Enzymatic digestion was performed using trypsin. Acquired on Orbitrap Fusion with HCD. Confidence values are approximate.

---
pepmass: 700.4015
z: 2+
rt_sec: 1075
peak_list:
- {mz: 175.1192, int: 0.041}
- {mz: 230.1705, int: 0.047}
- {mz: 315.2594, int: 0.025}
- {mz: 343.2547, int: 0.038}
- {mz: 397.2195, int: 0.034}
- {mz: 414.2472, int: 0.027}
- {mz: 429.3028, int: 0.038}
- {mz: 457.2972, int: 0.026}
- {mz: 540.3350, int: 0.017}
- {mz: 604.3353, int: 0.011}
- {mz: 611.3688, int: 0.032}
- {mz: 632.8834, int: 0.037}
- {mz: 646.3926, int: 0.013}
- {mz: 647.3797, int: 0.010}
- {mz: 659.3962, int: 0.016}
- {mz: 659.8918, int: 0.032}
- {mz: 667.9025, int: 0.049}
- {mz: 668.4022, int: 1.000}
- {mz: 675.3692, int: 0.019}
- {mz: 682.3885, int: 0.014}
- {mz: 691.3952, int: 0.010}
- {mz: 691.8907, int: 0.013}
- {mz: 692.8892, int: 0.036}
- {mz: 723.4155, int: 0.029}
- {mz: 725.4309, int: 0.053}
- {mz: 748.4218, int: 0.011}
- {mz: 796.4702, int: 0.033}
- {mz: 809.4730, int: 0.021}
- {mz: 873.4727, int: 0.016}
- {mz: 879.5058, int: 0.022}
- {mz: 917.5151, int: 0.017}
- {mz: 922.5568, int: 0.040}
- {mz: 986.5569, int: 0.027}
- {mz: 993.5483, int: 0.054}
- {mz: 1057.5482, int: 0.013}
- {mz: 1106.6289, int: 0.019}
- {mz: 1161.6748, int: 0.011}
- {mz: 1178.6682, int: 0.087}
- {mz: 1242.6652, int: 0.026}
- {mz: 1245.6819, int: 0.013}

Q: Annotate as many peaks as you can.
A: [(175.1192, "y(1)"), (230.1705, "whole tag"), (315.2594, "a(1)"), (343.2547, "b(1)"), (397.2195, "y(4)-NH3"), (414.2472, "y(4)"), (429.3028, "a(2)"), (457.2972, "b(2)"), (540.3350, "b(3)-CH4SO"), (604.3353, "b(3)"), (611.3688, "b(4)-CH4SO"), (647.3797, "a(4)"), (668.4022, "precursor-CH4SO++"), (675.3692, "b(4)"), (691.3952, "precursor-H2O++"), (691.8907, "precursor-NH3++"), (725.4309, "y(7)"), (796.4702, "y(8)"), (809.4730, "b(6)-CH4SO"), (873.4727, "b(6)"), (879.5058, "y(9)-CH4SO"), (922.5568, "b(7)-CH4SO"), (986.5569, "b(7)"), (993.5483, "y(10)-CH4SO"), (1057.5482, "y(10)")]

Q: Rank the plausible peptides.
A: [+229.1629]-LNM[+15.9949]APTIPAAR, probability 99%

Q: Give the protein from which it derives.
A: Small ribosomal subunit protein uS4c (rps4, P48270), residues 119 to 129.